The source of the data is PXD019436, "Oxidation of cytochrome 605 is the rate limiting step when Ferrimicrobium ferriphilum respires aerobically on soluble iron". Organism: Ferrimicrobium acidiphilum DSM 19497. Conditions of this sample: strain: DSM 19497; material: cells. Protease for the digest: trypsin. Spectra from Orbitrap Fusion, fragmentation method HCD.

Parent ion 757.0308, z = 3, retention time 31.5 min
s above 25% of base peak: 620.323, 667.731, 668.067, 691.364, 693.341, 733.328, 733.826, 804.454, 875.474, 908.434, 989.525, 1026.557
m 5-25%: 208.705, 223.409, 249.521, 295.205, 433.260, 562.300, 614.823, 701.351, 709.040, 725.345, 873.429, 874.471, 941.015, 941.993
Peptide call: RYLEMSQQDENALAGQ[Deamidated]LSSK
Reliability: strong, 85%
Mods: deamidation on Q16; Chemical formula: C94H153N27O36S; Calculated monoisotopic mass: 2268.0692 Da; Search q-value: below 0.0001; Source protein: Trigger factor (tig, A0A0D8FY46); Position in protein: 332-351; Protein's organism: Ferrimicrobium acidiphilum; Precursor neutral mass: 2268.071 Da; Residues the ladder does not order: R1-L3, S6-Q7, Q8-E10, G15-K20
Labelled peaks:
b3 433.260
b4 562.300
y6 620.323
y7 691.364
b5 693.341
b12^2 733.328
b12^2+i 733.826
y8 804.454
y9 875.474
b7 908.434
y10 989.525